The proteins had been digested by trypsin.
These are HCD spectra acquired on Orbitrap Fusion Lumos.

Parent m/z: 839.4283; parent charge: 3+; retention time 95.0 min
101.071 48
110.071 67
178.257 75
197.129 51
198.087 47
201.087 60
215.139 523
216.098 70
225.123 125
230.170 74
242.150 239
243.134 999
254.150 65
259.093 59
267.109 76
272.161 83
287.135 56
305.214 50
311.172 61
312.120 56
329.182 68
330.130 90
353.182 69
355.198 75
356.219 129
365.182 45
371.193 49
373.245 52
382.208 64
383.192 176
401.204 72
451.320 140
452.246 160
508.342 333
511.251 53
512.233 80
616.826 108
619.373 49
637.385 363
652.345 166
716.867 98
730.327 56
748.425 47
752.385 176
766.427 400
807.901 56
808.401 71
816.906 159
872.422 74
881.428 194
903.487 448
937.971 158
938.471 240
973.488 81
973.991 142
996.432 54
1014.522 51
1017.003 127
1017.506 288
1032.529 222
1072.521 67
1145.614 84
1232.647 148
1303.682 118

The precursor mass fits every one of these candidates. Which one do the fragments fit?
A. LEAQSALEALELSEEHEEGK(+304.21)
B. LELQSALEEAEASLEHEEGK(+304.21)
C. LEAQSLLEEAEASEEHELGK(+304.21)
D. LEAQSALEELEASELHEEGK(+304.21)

Final answer: B, LELQSALEEAEASLEHEEGK(+304.21).

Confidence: 99%
Peak identities: 451.320 (y1 +K(+304.21)), 508.342 (y2 +G), 637.385 (y3 +E), 766.427 (y4 +E), 903.487 (y5 +H), 452.246 (y5 2+), 1032.529 (y6 +E), 1145.614 (y7 +L), 1232.647 (y8 +S), 616.826 (y8 2+), 1303.682 (y9 +A), 652.345 (y9 2+), 716.867 (y10 2+ +E), 752.385 (y11 2+ +A), 816.906 (y12 2+ +E), 881.428 (y13 2+ +E), 937.971 (y14 2+ +L), 973.488 (y15 2+ +A), 1017.003 (y16 2+ +S), 243.134 (b2 +LE), 356.219 (b3 +L), 619.373 (y3-H2O), 1014.522 (y6-H2O), 807.901 (y12-H2O 2+), 808.401 (y12-NH3 2+), 872.422 (y13-H2O 2+), 1072.521 (y17-NH3 2+), 225.123 (b2-H2O), 215.139 (a2), 198.087 (internal QS-H2O), 201.087 (internal EA), 216.098 (internal QS), 242.150 (internal LQ), 254.150 (internal SAL-H2O), 259.093 (internal EE), 267.109 (internal EH), 272.161 (internal SAL), 287.135 (internal QSA), 311.172 (internal LQS-H2O), 312.120 (internal EEA-H2O), 329.182 (internal LQS), 330.130 (internal EEA), 353.182 (internal ELQ-H2O), 371.193 (internal ELQ), 401.204 (internal SALE), 101.071 (imm Q), 110.071 (imm H), 305.214 (cleaved tag), 938.471 (y14 2+ 13C), 973.991 (y15 2+ 13C), 1017.506 (y16 2+ 13C)